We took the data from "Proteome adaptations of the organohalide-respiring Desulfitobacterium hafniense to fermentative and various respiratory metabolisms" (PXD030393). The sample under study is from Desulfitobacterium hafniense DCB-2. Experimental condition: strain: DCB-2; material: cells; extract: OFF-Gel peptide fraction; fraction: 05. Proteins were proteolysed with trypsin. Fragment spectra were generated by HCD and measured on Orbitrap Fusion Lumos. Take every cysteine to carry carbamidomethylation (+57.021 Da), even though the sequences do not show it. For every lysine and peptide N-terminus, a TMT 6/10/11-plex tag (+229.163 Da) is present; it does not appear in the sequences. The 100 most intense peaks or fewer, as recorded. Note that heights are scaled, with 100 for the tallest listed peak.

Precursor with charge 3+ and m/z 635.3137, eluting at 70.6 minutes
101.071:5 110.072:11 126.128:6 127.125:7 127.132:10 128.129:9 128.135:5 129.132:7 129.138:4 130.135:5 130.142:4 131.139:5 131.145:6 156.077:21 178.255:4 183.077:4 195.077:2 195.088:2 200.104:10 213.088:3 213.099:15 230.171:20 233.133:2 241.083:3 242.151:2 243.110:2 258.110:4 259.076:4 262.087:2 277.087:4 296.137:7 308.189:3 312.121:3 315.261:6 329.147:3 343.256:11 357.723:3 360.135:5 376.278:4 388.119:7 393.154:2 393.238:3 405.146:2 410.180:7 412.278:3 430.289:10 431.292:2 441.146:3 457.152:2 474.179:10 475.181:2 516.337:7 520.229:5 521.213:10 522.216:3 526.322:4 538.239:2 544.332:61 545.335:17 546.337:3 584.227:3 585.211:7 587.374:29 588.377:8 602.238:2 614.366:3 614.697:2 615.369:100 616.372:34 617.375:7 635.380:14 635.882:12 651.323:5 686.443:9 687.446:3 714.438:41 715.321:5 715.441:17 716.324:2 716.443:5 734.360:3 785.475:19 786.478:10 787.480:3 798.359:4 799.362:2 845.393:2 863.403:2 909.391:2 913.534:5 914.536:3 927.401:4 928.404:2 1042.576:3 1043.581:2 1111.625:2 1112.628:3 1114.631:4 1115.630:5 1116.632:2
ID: ISNAVAQEM[Oxidation]IQNM[Oxidation]GH (99%)
Monoisotopic mass: 1902.9131 Da
Mass error: +3.3 ppm
Explained intensity: 84%
Bond coverage: 14 of 14
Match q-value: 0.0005
Source protein: Twitching motility protein (Dhaf_3527, B8FQ84)
Protein's organism: Desulfitobacterium hafniense
Precursor neutral mass: 1902.919 Da
Order not shown by the fragments: none
Explained peaks:
615.369 → b4+
544.332 → b3+
714.438 → b5+
616.372 → b4+ isotope
587.374 → a4+
156.077 → y1+
230.171 → whole tag
785.475 → b6+
715.441 → b5+ isotope
545.335 → b3+ isotope
213.099 → y2+
343.256 → b1+
110.072 → H immonium
430.289 → b2+
786.478 → b6+ isotope
474.179 → y4+
127.132 → reporter
200.104 → int(AQ)
686.443 → a5+
128.129 → reporter
588.377 → a4+ isotope
127.125 → reporter
516.337 → a3+
296.137 → y3-CH4SO+
410.180 → y4-CH4SO+
585.211 → y5-NH3+
129.132 → reporter
617.375 → b4+ 2nd isotope
126.128 → reporter
131.145 → reporter
315.261 → a1+
131.139 → reporter
360.135 → y3+
130.135 → reporter
913.534 → b7+
651.323 → y6-CH4SO+
128.135 → reporter
101.071 → Q immonium
715.321 → y6+
716.443 → b5+ 2nd isotope
130.142 → reporter
129.138 → reporter
277.087 → int(EM[Oxidation])
258.110 → int(QE)
259.076 → int(EM[Oxidation]-H2O)
798.359 → y7-CH4SO+
526.322 → b3-H2O+
927.401 → y8-CH4SO+
329.147 → int(AQE)
1042.576 → b8+
687.446 → a5+ isotope
412.278 → b2-H2O+
546.337 → b3+ 2nd isotope
787.480 → b6+ 2nd isotope
914.536 → b7+ isotope
799.362 → y7-CH4SO+ isotope
602.238 → y5+
195.088 → y2-H2O+
716.324 → y6+ isotope
242.151 → int(IQ)
475.181 → y4+ isotope
538.239 → y5-CH4SO+
405.146 → int(QEM[Oxidation])
1043.581 → b8+ isotope
928.404 → y8-CH4SO+ isotope
457.152 → y4-NH3+
431.292 → b2+ isotope
262.087 → int(NM[Oxidation])
243.110 → int(QN)